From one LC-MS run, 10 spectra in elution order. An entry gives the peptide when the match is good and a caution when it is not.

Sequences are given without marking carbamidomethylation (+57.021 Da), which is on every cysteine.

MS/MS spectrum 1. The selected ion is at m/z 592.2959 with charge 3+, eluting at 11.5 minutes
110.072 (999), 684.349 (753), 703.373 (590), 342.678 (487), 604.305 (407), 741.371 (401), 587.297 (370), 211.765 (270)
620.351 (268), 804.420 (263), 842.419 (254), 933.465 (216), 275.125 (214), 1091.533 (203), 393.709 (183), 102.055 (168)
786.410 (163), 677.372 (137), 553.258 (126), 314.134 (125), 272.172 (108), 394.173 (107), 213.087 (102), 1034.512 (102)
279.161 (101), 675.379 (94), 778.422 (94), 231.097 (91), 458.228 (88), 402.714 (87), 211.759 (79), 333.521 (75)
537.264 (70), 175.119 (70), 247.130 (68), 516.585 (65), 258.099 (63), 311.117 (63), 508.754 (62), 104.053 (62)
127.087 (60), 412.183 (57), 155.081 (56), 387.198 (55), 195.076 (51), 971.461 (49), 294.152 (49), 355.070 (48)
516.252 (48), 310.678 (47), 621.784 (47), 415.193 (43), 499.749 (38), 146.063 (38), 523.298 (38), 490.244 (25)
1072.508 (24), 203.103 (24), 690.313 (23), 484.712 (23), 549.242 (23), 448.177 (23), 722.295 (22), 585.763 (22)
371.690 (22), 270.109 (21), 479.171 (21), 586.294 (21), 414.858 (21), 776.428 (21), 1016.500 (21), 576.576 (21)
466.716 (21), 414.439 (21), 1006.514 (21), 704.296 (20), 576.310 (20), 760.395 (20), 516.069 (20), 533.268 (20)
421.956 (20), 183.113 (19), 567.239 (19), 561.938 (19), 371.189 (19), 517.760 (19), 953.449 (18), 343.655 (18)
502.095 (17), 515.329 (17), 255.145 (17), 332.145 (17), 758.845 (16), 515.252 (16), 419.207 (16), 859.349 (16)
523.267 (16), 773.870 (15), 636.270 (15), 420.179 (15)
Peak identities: 102.055 Imm-E, 104.053 Imm-M, 127.087 internal GP-CO, 155.081 internal GP, 175.119 y(1), 203.103 internal TT, 213.087 internal TE-H2O, 231.097 internal TE, 255.145 y(2)-NH3, 272.172 y(2), 294.152 y(5) 2+, 310.678 y(6)-CH4SO 2+, 314.134 internal TET-H2O, 332.145 internal TET, 342.678 y(6) 2+, 371.189 y(7) 2+, 393.709 b(8)-H2O 2+, 402.714 b(8) 2+, 419.207 y(3), 458.228 b(9)-H2O 2+, 490.244 y(4), 508.754 b(10)-H2O 2+, 515.252 b(5)-H2O, 517.760 b(10) 2+, 523.298 y(5)-CH4SO, 533.268 b(5), 537.264 b(11)-H2O 2+, 576.310 a(6), 586.294 y(11) 2+, 587.297 y(5), 604.305 b(6), 620.351 y(6)-CH4SO, 675.379 a(7), 677.372 y(7)-CH4SO, 684.349 y(6), 703.373 b(7), 741.371 y(7), 776.428 a(8), 778.422 y(8)-CH4SO, 786.410 b(8)-H2O, 804.420 b(8), 842.419 y(8), 933.465 b(9), 953.449 y(9)-H2O, 971.461 y(9), 1006.514 a(10), 1016.500 b(10)-H2O, 1034.512 b(10), 1072.508 y(10), 1091.533 b(11)
Best match: RTTSSAVTETGPPAM(+15.99)PR (confidence 99%)
PTMs: oxidation on M15
Matched intensity: 67%

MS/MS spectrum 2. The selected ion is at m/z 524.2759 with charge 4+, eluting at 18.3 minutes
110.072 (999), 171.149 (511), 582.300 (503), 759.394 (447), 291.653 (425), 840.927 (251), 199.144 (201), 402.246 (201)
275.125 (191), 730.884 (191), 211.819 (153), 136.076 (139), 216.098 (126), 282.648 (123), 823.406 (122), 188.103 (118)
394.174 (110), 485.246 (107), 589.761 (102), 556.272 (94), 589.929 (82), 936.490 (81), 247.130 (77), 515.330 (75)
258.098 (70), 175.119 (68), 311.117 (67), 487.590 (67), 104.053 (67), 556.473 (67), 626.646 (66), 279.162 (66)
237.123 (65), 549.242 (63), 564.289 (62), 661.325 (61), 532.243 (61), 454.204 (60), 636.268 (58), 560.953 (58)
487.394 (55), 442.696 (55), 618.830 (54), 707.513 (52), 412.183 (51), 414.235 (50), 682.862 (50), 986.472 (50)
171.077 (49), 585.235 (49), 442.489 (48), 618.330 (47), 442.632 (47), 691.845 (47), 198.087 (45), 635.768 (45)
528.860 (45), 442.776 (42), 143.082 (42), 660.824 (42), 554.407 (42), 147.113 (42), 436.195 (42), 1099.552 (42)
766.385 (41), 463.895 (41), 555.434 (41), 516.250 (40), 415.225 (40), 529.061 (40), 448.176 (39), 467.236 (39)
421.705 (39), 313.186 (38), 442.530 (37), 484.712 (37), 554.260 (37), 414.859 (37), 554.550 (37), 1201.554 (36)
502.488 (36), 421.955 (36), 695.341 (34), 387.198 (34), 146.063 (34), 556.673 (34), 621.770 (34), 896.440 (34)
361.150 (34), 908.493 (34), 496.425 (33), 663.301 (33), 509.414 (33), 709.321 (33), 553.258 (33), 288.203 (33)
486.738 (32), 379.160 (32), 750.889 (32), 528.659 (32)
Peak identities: 110.072 Imm-H, 136.076 Imm-Y, 147.113 y(1), 171.149 a(2), 188.103 internal NT-CO, 198.087 internal NT-H2O, 199.144 b(2), 216.098 internal NT, 282.648 y(6)-H2O 2+, 291.653 y(6) 2+, 313.186 b(3), 361.150 internal NTY-H2O, 379.160 internal NTY, 414.235 b(4), 436.195 internal PGSGH, 467.236 y(5)-H2O, 485.246 y(5), 487.590 y(14) 3+, 560.953 y(16) 3+, 564.289 y(6)-H2O, 582.300 y(6), 618.330 y(12) 2+, 618.830 y(12) 2+ 13C, 691.845 b(13)-NH3 2+, 730.884 y(14) 2+, 750.889 y(15)-NH3 2+, 759.394 y(15) 2+, 840.927 y(16) 2+, 1099.552 b(10)-NH3
Best match: VVNTYGPQTRPEGIPGSGHK (confidence 90%)
PTMs: none
Matched intensity: 55%

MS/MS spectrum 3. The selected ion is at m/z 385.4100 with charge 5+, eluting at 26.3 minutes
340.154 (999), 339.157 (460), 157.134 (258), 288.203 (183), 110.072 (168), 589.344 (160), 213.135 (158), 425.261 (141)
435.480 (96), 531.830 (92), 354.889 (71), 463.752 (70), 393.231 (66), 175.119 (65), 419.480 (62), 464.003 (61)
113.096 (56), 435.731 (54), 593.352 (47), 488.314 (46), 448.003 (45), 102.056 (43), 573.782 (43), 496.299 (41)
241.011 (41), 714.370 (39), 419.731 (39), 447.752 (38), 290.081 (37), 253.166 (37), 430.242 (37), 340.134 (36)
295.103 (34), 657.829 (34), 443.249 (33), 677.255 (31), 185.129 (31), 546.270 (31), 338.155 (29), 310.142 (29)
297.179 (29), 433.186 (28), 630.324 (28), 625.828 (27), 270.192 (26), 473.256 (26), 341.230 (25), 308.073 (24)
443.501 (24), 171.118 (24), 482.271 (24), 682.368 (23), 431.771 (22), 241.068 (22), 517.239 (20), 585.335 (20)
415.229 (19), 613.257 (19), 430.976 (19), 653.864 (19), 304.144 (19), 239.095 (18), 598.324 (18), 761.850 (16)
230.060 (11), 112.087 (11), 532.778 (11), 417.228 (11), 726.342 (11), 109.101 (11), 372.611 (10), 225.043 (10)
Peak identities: 102.056 Imm-E, 110.072 Imm-H, 112.087 Imm-R-NH3, 157.134 a(2), 171.118 b(3) 2+, 175.119 y(1), 185.129 b(2), 213.135 y(3) 2+, 270.192 y(2)-H2O, 288.203 y(2), 297.179 y(5) 2+, 341.230 b(3), 354.889 y(9) 3+, 372.611 precursor-CH4SO 5+, 393.231 y(10) 3+, 417.228 internal LRM(+15.99), 425.261 y(3), 431.771 y(7) 2+, 433.186 internal RM(+15.99)E, 488.314 y(8) 2+, 496.299 y(4), 531.830 y(9) 2+, 546.270 internal LRM(+15.99)E, 589.344 y(10) 2+, 593.352 y(5), 653.864 y(11) 2+, 714.370 b(12) 2+
Best match: ALRM(+15.99)EEDSIRLPAHLR (confidence 99%)
PTMs: oxidation on M4
Matched intensity: 40%

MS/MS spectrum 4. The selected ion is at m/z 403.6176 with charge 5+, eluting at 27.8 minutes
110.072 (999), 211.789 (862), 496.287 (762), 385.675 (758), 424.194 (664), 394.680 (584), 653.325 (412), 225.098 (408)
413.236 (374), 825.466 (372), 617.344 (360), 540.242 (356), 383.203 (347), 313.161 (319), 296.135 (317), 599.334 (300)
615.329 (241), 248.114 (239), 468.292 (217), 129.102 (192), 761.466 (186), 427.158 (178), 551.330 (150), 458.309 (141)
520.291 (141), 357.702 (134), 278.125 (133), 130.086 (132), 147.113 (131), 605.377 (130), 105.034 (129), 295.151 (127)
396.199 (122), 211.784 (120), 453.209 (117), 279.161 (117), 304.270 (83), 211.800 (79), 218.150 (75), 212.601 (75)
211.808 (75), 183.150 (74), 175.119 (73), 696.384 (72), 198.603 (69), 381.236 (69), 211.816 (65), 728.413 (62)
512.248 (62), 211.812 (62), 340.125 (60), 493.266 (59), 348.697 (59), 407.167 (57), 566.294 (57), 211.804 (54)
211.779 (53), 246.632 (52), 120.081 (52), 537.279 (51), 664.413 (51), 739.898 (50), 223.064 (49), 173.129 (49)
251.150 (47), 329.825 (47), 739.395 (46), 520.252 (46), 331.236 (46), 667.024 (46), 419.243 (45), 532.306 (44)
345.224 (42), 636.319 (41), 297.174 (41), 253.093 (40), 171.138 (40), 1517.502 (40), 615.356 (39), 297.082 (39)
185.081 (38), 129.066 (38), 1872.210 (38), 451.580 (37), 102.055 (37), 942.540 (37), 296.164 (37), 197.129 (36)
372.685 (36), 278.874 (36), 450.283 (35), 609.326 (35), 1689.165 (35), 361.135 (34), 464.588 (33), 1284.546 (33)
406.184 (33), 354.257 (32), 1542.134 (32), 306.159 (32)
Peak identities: 110.072 Imm-H, 129.102 y(1)-H2O, 130.086 y(1)-NH3, 147.113 y(1), 212.601 b(4) 2+, 218.150 y(2), 225.098 b(2), 278.125 b(3)-H2O, 296.135 b(3), 331.236 y(3), 340.125 internal SDH, 381.236 y(7)-CH4SO 2+, 396.199 a(4), 406.184 b(4)-H2O, 407.167 b(4)-NH3, 413.236 y(7) 2+, 424.194 b(4), 427.158 internal SSDH, 450.283 y(4)-H2O, 453.209 internal SDHI, 468.292 y(4), 493.266 y(13) 3+, 520.252 b(5)-NH3, 537.279 b(5), 551.330 y(5)-CH4SO, 615.329 y(5), 664.413 y(6)-CH4SO, 728.413 y(6), 739.395 y(13) 2+, 739.898 y(13) 2+ 13C, 761.466 y(7)-CH4SO, 825.466 y(7)
Best match: HSAQLSSDHIIPLM(+15.99)HLAK (confidence 99%)
PTMs: oxidation on M14
Matched intensity: 40%

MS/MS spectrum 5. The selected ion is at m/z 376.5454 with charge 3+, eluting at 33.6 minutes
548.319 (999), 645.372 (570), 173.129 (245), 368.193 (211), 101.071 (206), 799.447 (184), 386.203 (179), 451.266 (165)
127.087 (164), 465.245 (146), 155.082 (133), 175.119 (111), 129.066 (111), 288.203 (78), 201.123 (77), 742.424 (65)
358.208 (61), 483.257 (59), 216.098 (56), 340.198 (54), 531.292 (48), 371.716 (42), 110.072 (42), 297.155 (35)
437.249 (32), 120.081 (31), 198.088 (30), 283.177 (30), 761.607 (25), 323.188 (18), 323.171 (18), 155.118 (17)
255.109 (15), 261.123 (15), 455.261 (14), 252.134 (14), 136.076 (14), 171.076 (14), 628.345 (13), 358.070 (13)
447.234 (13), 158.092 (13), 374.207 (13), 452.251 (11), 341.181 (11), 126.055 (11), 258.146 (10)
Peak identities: 101.071 a(2), 127.087 internal GP-CO, 129.066 b(2), 136.076 Imm-Y, 155.082 internal GP, 158.092 y(1)-NH3, 173.129 internal SL-CO, 175.119 y(1), 198.088 b(3)-H2O, 201.123 internal SL, 216.098 b(3), 252.134 internal GPP, 258.146 internal SLG, 261.123 internal PY, 288.203 y(2), 323.188 y(5) 2+, 358.208 a(5), 368.193 b(5)-H2O, 371.716 y(6) 2+, 374.207 internal PYL, 386.203 b(5), 451.266 y(3), 455.261 a(6), 465.245 b(6)-H2O, 483.257 b(6), 531.292 y(4)-NH3, 548.319 y(4), 628.345 y(5)-NH3, 645.372 y(5), 742.424 y(6), 799.447 y(7)
Best match: GASLGPPPYLR (confidence 99%)
PTMs: none
Matched intensity: 92%

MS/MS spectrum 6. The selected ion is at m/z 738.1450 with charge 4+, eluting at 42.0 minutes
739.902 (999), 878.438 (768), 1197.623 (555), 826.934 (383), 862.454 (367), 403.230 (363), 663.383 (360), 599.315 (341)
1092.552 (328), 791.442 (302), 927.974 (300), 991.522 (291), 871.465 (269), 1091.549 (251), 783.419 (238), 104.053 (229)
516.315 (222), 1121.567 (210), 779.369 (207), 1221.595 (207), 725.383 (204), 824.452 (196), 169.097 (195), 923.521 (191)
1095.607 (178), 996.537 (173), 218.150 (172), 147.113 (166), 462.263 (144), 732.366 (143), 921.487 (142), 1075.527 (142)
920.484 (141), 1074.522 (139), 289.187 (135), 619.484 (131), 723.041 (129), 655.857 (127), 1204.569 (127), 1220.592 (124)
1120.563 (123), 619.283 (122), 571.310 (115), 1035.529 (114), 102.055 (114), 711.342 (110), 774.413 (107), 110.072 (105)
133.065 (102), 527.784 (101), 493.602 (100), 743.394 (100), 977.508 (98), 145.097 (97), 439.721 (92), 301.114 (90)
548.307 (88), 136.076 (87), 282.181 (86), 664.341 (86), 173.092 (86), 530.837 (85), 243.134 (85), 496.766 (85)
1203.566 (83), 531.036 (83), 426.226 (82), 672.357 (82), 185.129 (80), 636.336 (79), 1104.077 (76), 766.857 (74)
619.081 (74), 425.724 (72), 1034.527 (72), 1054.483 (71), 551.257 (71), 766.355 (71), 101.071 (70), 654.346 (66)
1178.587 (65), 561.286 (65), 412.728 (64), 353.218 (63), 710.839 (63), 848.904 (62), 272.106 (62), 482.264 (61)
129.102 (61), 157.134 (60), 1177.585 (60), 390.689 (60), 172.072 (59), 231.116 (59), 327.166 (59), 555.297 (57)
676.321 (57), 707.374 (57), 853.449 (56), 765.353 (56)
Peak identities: 101.071 Imm-Q, 102.055 Imm-E, 104.053 Imm-M, 129.102 y(1)-H2O, 145.097 a(2), 147.113 y(1), 173.092 b(2), 282.181 internal IAP, 327.166 internal PTQ, 353.218 internal PGVV, 493.602 y(14) 3+, 555.297 internal PGVVMA, 571.310 internal PTSTIA, 599.315 y(11) 2+, 654.346 b(7)-H2O, 655.857 y(12) 2+, 672.357 b(7), 725.383 b(8)-H2O, 739.902 y(14) 2+, 743.394 b(8), 774.413 y(7), 783.419 y(15) 2+, 826.934 y(16) 2+, 853.449 y(8)-H2O, 862.454 y(17) 2+, 871.465 y(8), 927.974 y(18) 2+, 977.508 y(19) 2+, 996.537 b(11), 1095.607 b(12), 1104.077 y(22) 2+, 1197.623 y(11)
Best match: TAPTSTIAPGVVMASSPALPTQPAEEAARK (confidence 90%)
PTMs: none
Matched intensity: 40%

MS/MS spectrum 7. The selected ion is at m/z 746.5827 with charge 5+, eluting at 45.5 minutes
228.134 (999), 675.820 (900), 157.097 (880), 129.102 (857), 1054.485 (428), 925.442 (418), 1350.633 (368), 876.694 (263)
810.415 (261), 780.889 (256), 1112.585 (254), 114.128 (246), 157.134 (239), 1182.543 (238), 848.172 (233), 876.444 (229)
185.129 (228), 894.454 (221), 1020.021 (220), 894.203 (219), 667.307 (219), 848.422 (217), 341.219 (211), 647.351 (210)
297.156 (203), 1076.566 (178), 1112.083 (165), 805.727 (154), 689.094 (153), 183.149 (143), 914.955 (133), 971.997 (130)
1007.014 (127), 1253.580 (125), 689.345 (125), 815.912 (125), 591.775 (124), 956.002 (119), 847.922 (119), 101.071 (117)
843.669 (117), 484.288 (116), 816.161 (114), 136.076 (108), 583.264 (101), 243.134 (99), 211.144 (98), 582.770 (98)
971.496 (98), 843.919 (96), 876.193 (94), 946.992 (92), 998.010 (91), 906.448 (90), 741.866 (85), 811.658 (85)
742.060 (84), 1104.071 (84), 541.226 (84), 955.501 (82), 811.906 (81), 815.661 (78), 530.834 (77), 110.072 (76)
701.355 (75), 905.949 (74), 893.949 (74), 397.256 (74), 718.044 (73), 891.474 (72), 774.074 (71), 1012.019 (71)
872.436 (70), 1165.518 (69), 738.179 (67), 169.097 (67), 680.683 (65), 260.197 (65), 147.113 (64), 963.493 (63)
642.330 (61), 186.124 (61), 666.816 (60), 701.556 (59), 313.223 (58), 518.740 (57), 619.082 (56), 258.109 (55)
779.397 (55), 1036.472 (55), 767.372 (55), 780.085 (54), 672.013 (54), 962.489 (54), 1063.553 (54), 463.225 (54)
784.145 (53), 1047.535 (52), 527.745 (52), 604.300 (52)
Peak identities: 101.071 Imm-Q, 110.072 Imm-H, 129.102 a(1), 136.076 Imm-Y, 147.113 y(1), 157.097 b(1), 157.134 internal AL-CO, 169.097 internal PA, 183.149 internal PL-CO, 185.129 internal AL, 211.144 internal PL, 228.134 b(2), 243.134 internal LE, 258.109 internal EQ, 260.197 y(2), 297.156 internal PAQ, 313.223 a(3), 341.219 b(3), 397.256 y(3), 463.225 y(7) 2+, 484.288 y(4), 518.740 y(8)-H2O 2+, 527.745 y(8) 2+, 541.226 internal PAQED, 582.770 y(9)-H2O 2+, 583.264 y(9)-NH3 2+, 591.775 y(9) 2+, 647.351 y(5), 666.816 y(11)-H2O 2+, 667.307 y(11)-NH3 2+, 675.820 y(11) 2+, 780.889 y(13) 2+, 810.415 y(6), 925.442 y(7), 1036.472 y(8)-H2O, 1047.535 y(18) 2+, 1054.485 y(8), 1165.518 y(9)-NH3, 1182.543 y(9), 1253.580 y(10), 1350.633 y(11)
Best match: (+43.01)-LALEQQQWLHAHHPLHSVPLPAQEDYYSHLK (confidence 99%)
PTMs: carbamylation on the N-terminus
Matched intensity: 58%

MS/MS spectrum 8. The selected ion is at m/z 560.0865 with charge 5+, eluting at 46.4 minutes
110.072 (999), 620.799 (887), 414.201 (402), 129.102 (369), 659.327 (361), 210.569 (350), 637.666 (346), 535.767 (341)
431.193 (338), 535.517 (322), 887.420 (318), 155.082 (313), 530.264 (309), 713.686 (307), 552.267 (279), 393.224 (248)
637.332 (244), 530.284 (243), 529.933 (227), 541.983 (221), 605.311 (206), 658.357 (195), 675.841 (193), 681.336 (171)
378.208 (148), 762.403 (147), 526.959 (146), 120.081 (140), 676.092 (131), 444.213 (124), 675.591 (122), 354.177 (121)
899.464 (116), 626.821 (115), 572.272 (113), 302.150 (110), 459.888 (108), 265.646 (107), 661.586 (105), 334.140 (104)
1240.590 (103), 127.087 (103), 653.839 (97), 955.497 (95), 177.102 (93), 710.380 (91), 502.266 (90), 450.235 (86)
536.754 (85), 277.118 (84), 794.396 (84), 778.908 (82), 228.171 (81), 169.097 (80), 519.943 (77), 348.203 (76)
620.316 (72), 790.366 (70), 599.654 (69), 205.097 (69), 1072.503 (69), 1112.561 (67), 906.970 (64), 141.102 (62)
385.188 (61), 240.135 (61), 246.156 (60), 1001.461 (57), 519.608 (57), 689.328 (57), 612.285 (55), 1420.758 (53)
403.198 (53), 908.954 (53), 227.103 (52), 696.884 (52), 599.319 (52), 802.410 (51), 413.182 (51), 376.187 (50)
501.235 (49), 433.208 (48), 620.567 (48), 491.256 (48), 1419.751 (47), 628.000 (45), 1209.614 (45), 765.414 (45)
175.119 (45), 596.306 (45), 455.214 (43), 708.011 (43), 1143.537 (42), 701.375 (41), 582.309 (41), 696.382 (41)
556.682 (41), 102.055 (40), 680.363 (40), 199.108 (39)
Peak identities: 102.055 Imm-E, 110.072 Imm-H, 120.081 Imm-F, 127.087 a(2), 141.102 internal PA-CO, 155.082 b(2), 169.097 internal PA, 175.119 y(1), 177.102 internal GF-CO, 199.108 internal PE-CO, 205.097 internal GF, 227.103 internal PE, 228.171 internal VK, 240.135 internal PAA, 246.156 y(2), 265.646 y(4) 2+, 277.118 internal FE, 302.150 b(3), 334.140 internal GFE, 348.203 internal PLH, 354.177 internal PAAN, 376.187 internal FEV, 378.208 b(7) 2+, 393.224 y(3), 403.198 a(4), 413.182 b(4)-H2O, 414.201 y(11) 3+, 431.193 b(4), 433.208 internal GFEV, 444.213 y(7) 2+, 455.214 internal PELD, 459.888 y(12) 3+, 491.256 b(9) 2+, 501.235 y(8) 2+, 502.266 a(5), 519.608 b(14) 3+, 519.943 b(14) 3+ 13C, 529.933 y(14) 3+, 530.264 b(5), 530.284 y(4), 536.754 y(9) 2+, 552.267 internal PPELD, 556.682 precursor-NH3 5+, 572.272 y(10) 2+, 596.306 b(11)-H2O 2+, 599.319 b(17) 3+, 599.654 b(17) 3+ 13C, 605.311 b(11) 2+, 612.285 y(11)-NH3 2+, 620.799 y(11) 2+, 637.332 b(18) 3+, 637.666 b(18) 3+ 13C, 653.839 b(12) 2+, 658.357 b(6), 659.327 y(5), 681.336 y(18) 3+, 689.328 y(12) 2+, 701.375 b(13)-H2O 2+, 710.380 b(13) 2+, 713.686 y(19) 3+, 778.908 b(14) 2+, 790.366 y(6), 794.396 y(14) 2+, 887.420 y(7), 955.497 b(18) 2+, 1001.461 y(8), 1072.503 y(9), 1143.537 y(10), 1209.614 b(11), 1240.590 y(11), 1419.751 b(13), 1420.758 b(13) 13C
Best match: PGFEVKPPELDPLHPAANPMEHFAR (confidence 99%)
PTMs: none
Matched intensity: 75%

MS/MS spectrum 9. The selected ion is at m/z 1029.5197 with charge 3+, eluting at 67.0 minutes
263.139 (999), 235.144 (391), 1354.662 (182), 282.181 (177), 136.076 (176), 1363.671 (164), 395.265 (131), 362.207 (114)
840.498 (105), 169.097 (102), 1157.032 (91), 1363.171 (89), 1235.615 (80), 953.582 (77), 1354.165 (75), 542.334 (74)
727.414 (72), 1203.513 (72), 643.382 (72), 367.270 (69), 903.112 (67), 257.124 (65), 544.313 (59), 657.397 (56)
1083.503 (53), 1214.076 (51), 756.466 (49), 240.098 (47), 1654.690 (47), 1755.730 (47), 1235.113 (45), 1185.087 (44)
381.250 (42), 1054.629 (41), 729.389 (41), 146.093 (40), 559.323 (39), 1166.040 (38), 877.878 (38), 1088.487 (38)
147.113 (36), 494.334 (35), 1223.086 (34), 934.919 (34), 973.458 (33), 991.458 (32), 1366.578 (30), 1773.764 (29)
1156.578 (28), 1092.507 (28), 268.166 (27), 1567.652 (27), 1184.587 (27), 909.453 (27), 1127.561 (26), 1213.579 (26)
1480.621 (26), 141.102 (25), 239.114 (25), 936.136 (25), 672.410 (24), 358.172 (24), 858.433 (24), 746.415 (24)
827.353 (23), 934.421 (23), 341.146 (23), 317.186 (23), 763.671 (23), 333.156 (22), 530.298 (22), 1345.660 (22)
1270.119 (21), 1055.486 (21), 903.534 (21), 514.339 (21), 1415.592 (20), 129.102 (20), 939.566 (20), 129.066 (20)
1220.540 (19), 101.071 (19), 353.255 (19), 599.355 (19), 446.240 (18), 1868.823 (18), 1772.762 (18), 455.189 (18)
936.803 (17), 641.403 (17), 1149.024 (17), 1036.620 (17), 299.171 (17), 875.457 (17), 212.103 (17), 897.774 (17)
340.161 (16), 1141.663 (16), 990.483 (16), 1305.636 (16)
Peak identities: 136.076 Imm-Y, 141.102 internal PA-CO, 169.097 internal PA, 235.144 a(2), 263.139 b(2), 268.166 internal VPA, 282.181 internal PAL, 362.207 b(3), 381.250 internal VPAL, 395.265 internal PALI, 530.298 b(5), 542.334 internal PALIF, 599.355 internal PALIFG, 643.382 b(6), 756.466 b(7), 903.534 b(8), 990.483 y(18)-H2O 2+, 1235.615 b(22) 2+
Best match: VYVPALIFGQ(+0.98)LLTSSNYDDDEKKVTGGR (confidence 50%); else VYVPALIFGQLLTSSN(+0.98)YDDDEKKVTGGR (confidence 35%)

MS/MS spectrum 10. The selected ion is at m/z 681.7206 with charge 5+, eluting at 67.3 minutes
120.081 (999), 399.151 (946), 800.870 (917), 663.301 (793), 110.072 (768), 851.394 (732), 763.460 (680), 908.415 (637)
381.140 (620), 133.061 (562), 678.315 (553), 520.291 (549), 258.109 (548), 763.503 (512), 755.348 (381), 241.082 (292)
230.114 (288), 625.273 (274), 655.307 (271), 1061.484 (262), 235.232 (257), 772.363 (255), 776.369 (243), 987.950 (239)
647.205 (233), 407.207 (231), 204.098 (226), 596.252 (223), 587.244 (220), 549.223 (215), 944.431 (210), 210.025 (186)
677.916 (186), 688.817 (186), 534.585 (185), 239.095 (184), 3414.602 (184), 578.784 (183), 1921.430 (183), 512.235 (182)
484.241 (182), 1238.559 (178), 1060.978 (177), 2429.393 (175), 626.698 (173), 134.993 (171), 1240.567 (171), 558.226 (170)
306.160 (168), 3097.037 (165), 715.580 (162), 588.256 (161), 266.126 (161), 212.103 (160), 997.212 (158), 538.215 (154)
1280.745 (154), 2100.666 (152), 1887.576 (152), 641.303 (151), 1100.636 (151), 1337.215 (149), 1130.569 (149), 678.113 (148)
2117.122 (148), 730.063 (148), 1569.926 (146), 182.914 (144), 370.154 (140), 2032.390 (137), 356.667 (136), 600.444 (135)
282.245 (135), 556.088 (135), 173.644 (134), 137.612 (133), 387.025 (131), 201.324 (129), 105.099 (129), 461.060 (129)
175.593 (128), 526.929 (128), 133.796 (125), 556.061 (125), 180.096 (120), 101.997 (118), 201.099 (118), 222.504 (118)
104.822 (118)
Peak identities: 110.072 Imm-H, 120.081 Imm-F, 230.114 a(2), 241.082 b(2)-NH3, 258.109 b(2), 266.126 internal AGH, 306.160 y(2), 399.151 b(4)-NH3, 407.207 y(3), 512.235 b(5)-NH3, 520.291 y(4), 677.916 precursor-H2O 5+, 678.113 precursor-NH3 5+, 678.315 precursor-NH3 5+ 13C, 772.363 y(13) 2+, 776.369 b(8)-H2O, 800.870 y(14) 2+, 851.394 y(15) 2+, 908.415 y(16) 2+, 1060.978 y(19) 2+, 1061.484 y(19) 2+ 13C, 1238.559 y(10)
Best match: QETGIAGHPTYQFSANTGPAHYMTEGHLTMR as its M+1 isotope (confidence 65%); else QETGIAGHPTYQFSAN(+0.98)TGPAHYMTEGHLTMR (confidence 20%)

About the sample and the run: The sample under study is from Homo sapiens. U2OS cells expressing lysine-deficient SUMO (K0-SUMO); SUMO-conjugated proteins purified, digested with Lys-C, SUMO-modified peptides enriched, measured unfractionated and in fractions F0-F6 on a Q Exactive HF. Fragmentation was done with HCD.